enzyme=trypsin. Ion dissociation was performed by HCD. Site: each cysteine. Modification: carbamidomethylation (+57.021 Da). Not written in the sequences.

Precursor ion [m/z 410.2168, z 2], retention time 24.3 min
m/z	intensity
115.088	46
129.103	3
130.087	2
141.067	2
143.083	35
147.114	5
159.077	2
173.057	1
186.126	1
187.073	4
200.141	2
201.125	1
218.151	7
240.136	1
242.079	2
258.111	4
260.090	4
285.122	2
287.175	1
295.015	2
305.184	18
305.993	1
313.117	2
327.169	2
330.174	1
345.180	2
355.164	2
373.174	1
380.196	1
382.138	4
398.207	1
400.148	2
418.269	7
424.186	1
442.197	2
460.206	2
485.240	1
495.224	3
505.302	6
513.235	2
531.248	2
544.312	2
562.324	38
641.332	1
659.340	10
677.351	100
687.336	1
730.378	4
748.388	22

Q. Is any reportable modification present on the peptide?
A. No, nothing to report.

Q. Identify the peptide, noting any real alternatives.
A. AADGSLSAK (99%)

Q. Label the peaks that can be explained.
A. a2 = 115.088; y1-H2O = 129.103; y1-NH3 = 130.087; int SA-H2O = 141.067; b2 = 143.083; y1 = 147.114; int SA = 159.077; int DG = 173.057; int AD = 187.073; y2-H2O = 200.141; y2-NH3 = 201.125; y2 = 218.151; int DGS-H2O = 242.079; b3 = 258.111; int DGS = 260.090; y3-H2O = 287.175; y3 = 305.184; y7-H2O^2 = 330.174; int GSLS = 345.180; int DGSL = 373.174; y4 = 418.269; y5 = 505.302; y6-H2O = 544.312; y6 = 562.324; y7-H2O = 659.340; y7 = 677.351; y8-H2O = 730.378; y8 = 748.388

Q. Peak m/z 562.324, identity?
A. Peak at m/z 562.324, assigned y6: the last 6 residues (GSLSAK), charge 1+.

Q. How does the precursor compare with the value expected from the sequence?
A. Error +6.9 ppm vs. calculated m/z 410.2140.